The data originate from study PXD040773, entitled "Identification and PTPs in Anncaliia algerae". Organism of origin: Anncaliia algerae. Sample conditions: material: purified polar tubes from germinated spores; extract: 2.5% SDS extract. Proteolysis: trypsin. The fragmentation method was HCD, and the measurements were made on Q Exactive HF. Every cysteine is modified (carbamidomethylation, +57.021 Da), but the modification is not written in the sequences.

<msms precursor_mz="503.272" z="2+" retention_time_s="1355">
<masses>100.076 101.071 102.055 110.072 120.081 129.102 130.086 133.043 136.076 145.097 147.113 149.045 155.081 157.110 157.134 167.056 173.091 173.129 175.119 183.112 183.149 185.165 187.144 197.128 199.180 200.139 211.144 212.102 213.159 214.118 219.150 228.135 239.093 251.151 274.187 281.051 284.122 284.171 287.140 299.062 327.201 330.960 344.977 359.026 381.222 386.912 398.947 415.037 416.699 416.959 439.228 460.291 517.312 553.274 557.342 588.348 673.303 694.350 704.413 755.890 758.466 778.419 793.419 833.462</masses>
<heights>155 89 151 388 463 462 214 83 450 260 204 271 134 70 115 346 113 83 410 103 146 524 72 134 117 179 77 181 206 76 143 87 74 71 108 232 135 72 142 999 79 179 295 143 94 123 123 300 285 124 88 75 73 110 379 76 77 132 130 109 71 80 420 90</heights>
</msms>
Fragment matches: y1 +R 175.119, y4 +TLA 460.291, y5 +P 557.342, y6 +F 704.413, y7 +E 833.462, b2 +AT 173.091, y1-H2O 157.110, b2-H2O 155.081, b3-H2O 284.122, a2 145.097, imm(E) 102.055, imm(F) 120.081
Likeliest peptide: ATEFPTLAR
Probability correct: 98%
PTMs: none; Chemical formula: C45H72N12O14; Matched intensity: 20%; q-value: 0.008; Protein: Tr-type G domain-containing protein (H312_02492, A0A059EYL3); Order not fixed by the main ion series: A1-T2, T6-A8